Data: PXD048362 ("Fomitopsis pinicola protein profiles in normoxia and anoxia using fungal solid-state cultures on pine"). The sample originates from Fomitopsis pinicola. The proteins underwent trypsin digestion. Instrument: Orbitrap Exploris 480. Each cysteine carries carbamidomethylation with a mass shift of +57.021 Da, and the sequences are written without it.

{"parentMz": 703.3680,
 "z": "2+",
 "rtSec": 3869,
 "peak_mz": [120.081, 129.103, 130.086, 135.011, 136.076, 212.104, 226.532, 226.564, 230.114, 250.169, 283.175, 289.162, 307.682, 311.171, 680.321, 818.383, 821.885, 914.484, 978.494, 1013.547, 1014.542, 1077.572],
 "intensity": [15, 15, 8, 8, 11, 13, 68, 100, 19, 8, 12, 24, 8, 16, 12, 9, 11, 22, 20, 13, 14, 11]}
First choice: GATVVANIWAM[Oxidation]TR - good
Formula: C61H100N18O18S
Monoisotopic mass: 1404.7184 Da
Precursor mass error: +2.2 ppm
Intensity explained: 29%
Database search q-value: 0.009
From protein: Cytochrome P450 (FOMPIDRAFT_1050052, S8E4B0)
Position in protein: 395-407
Precursor neutral mass: 1404.721 Da
Residues whose order the peaks leave open: G1-T3, A6-I8, W9-R13
Labelled peaks:
  914.48 y8-64
  978.49 y8
  230.11 b3
  311.17 b4-18
  1013.55 y9-64
  212.10 b3-18
  680.32 y5
  1077.57 y9